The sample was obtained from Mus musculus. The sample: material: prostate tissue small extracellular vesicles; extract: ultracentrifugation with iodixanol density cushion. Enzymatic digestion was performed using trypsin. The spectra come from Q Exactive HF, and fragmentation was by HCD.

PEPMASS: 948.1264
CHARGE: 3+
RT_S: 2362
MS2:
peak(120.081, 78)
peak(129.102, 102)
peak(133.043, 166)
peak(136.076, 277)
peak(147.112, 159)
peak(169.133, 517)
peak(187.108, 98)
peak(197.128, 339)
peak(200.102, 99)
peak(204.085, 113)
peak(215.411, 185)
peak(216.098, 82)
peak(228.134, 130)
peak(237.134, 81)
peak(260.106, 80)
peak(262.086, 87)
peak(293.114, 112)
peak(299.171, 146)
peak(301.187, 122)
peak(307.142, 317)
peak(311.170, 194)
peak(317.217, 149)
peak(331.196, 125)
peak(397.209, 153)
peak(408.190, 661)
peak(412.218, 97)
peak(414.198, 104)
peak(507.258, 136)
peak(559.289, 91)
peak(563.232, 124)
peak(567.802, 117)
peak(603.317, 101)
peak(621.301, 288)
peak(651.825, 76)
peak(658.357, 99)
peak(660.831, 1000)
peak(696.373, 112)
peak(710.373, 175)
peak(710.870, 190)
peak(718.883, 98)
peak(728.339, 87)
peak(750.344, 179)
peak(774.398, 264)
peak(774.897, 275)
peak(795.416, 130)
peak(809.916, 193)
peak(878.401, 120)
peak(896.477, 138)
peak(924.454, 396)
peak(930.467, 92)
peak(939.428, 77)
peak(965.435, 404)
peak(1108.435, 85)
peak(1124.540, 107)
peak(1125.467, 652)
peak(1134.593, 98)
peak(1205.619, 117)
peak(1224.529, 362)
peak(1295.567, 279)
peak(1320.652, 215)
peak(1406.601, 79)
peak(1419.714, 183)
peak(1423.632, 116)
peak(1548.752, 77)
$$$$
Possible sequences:
#1 PVNTFVHEPLADVQAVC(cam)SQENVTC(cam)K (prob. 0.99)
PTMs: carbamidomethylation on C17 and carbamidomethylation on C24
Molecular formula: C121H192N34O41S2
Calculated mass: 2841.3426 Da
Bonds covered: 22 of 24
Observed mass: 2841.357 Da
Residues the ladder does not order: P1-V2, P9-L10
Matched peaks: y1 at 147.112; y2 at 307.142; y3 at 408.190; y4 at 507.258; y5 at 621.301; y6 at 750.344; y7 at 878.401; y8 at 965.435; y9 at 1125.467; y9++ at 563.232; y10 at 1224.529; y11 at 1295.567; y12 at 1423.632; b2 at 197.128; b3 at 311.170; b4 at 412.218; b5 at 559.289; b6 at 658.357; b7 at 795.416; b8 at 924.454; b10 at 1134.593; b10++ at 567.802; b11 at 1205.619; b11++ at 603.317; b12 at 1320.652; b12++ at 660.831; b13 at 1419.714; b13++ at 710.373; b14++ at 774.398; b15++ at 809.916; y1-H2O at 129.102; y9-NH3 at 1108.435; y12-NH3 at 1406.601; b12-H2O++ at 651.825; b17-H2O++ at 930.467; a2 at 169.133; int QA at 200.102; int NT at 216.098; int VQ at 228.134; int VH at 237.134; int VC(cam) at 260.106; int TC(cam) at 262.086; int VQA at 299.171; int PLAD at 397.209; int ADVQ at 414.198; immonium F at 120.081; immonium C(cam) at 133.043; b13++ M+1 at 710.870; b14++ M+1 at 774.897